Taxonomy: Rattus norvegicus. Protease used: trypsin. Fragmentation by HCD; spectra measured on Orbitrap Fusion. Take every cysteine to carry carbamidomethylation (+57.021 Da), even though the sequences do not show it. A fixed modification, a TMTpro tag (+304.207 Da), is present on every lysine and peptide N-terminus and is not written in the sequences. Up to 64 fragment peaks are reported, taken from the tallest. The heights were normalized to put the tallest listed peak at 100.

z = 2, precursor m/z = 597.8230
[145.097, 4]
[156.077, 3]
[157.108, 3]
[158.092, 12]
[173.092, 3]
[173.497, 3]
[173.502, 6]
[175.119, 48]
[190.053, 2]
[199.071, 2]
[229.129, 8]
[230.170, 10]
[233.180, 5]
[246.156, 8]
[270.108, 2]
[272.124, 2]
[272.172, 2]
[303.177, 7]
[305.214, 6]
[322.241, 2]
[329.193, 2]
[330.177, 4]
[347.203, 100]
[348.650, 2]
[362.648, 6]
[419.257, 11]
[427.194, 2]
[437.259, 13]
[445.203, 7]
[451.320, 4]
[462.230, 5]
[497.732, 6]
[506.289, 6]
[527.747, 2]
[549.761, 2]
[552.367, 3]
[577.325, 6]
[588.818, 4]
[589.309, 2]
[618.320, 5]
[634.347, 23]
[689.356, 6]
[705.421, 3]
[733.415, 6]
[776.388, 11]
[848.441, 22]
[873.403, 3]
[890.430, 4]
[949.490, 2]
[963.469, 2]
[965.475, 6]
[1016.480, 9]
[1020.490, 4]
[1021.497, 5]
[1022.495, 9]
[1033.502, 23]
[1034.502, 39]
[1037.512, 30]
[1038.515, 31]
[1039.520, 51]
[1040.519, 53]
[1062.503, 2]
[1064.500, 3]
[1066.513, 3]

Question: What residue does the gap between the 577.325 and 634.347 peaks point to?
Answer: Gap 57.022: glycine (G), residue mass 57.021.

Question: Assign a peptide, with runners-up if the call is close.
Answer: NSAGVDTAR - near certain, 99%

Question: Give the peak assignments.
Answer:
175.12,y(1)
246.16,y(2)
347.20,y(3)
462.23,y(4)
618.32,y(6)
689.36,y(7)
776.39,y(8)
419.26,b(1)
506.29,b(2)
577.33,b(3)
634.35,b(4)
733.42,b(5)
848.44,b(6)
949.49,b(7)
157.11,y(1)-18
158.09,y(1)-17
229.13,y(2)-17
329.19,y(3)-18
330.18,y(3)-17
445.20,y(4)-17
705.42,a(5)
588.82,precursor-18^2+
589.31,precursor-17^2+
145.10,int TA-28
173.09,int TA
272.12,int GVD
305.21,whole tag